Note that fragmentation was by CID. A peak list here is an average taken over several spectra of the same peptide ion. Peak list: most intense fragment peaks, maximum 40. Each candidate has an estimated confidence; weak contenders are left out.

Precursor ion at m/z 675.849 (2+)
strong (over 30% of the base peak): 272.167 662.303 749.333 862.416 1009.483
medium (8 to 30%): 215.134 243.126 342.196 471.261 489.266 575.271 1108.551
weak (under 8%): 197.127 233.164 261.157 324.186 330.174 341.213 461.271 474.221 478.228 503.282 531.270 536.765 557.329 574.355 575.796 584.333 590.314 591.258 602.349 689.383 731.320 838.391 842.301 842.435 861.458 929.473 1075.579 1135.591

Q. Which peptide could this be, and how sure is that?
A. ELVFLSSTSDPR, probability 99%

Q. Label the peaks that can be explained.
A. y(7) at 749.333, y(8) at 862.416, y(9) at 1009.483, y(2) at 272.167, y(6) at 662.303, b(3) at 342.196, y(10) at 1108.551, b(4) at 489.266, y(5) at 575.271, a(2) at 215.134, y(7)-H2O at 731.320, y(4) at 474.221, internal FL at 261.157, b(5) at 602.349, b(3)-H2O at 324.186, a(4) at 461.271, a(5) at 574.355, b(5)-H2O at 584.333, internal FL-CO at 233.164, b(6) at 689.383

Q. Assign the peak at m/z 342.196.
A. m/z 342.196 is assigned as b(3), that is, the first 3 residues (ELV), charge 1+.